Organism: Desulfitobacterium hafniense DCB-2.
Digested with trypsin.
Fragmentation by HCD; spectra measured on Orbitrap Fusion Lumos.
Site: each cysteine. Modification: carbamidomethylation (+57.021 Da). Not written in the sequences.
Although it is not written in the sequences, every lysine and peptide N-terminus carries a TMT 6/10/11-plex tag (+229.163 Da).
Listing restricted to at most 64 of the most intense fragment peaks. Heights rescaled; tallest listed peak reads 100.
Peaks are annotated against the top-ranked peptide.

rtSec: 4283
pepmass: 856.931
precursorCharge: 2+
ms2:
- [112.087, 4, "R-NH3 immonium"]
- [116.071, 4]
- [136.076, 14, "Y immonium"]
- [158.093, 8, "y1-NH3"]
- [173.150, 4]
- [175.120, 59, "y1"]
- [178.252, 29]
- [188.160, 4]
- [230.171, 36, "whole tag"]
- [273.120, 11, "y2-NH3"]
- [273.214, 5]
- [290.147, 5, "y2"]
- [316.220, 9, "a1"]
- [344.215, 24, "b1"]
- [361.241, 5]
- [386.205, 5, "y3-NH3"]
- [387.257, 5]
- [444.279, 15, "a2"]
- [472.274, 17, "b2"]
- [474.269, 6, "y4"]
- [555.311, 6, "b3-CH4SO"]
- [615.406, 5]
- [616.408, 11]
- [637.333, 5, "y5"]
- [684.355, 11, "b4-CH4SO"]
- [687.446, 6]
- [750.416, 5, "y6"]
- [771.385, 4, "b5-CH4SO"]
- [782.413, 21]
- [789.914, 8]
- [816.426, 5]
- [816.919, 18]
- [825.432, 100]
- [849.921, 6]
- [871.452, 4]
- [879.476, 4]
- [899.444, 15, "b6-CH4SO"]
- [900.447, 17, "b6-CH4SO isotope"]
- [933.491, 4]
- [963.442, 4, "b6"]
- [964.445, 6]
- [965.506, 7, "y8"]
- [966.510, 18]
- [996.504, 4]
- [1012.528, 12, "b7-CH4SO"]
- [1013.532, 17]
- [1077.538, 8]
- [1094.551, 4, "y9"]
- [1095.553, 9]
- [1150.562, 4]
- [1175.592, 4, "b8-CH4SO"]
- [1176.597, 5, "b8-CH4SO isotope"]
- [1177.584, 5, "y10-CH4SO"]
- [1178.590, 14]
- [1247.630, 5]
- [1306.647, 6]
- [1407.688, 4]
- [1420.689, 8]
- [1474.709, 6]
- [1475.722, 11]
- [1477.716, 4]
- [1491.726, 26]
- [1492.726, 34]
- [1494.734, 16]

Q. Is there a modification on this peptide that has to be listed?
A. Yes; oxidation on M3.

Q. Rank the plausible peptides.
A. NQM[+15.9949]ESQLYALDR
Posterior probability: 99%

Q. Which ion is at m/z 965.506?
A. The ion y8 gives the peak at m/z 965.506; it corresponds to the last 8 residues (SQLYALDR), charge 1+.

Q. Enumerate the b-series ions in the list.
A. b1, b2 and b6.

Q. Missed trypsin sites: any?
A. No missed cleavages.